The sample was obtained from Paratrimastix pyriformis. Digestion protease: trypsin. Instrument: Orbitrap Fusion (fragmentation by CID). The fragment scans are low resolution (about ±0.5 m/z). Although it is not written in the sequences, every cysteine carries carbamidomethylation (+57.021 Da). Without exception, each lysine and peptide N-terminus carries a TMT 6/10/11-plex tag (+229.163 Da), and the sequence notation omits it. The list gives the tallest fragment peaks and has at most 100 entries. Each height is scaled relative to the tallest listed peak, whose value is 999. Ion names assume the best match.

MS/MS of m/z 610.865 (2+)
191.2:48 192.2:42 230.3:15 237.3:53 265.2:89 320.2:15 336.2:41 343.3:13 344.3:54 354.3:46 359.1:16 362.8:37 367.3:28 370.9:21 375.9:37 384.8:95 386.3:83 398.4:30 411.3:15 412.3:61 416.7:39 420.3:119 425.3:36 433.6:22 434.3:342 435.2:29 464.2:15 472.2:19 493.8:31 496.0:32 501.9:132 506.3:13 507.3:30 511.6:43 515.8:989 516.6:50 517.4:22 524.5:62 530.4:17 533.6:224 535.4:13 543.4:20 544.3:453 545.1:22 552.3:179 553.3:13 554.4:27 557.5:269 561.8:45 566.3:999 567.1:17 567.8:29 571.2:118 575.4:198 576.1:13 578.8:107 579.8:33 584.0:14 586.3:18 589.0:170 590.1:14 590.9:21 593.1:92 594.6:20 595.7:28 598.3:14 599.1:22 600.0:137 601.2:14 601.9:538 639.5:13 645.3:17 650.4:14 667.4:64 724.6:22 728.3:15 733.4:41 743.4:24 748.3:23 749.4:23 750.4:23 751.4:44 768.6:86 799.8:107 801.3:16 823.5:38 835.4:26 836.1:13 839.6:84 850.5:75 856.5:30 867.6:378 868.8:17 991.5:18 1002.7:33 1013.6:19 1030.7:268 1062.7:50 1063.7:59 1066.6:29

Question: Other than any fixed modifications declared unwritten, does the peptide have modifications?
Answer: No.

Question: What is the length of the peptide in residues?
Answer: 9 residues.

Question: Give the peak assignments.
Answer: 191.2 (y2 +TA), 354.3 (y3 +Y), 835.4 (y8), 386.3 (b1 +R), 768.6 (b5), 384.8 (b5²⁺), 867.6 (b6 +V), 434.3 (b6²⁺), 1030.7 (b7 +Y), 515.8 (b7²⁺), 566.3 (b8²⁺ +T), 336.2 (y3-H2O), 850.5 (b6-NH3), 839.6 (a6), 601.9 (parent-H2O²⁺), 868.8 (b6 M+1)

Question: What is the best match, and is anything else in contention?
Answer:
1. RPALTVYTA (confidence 0.98)

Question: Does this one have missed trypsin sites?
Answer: It has none.

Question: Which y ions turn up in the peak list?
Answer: y2, y3 and y8.

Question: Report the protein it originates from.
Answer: MIP plasma membrane transporter (PAPYR_6972, A0ABQ8UE09), residues 198 to 206.

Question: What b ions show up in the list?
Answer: b1, b5, b6, b7 and b8.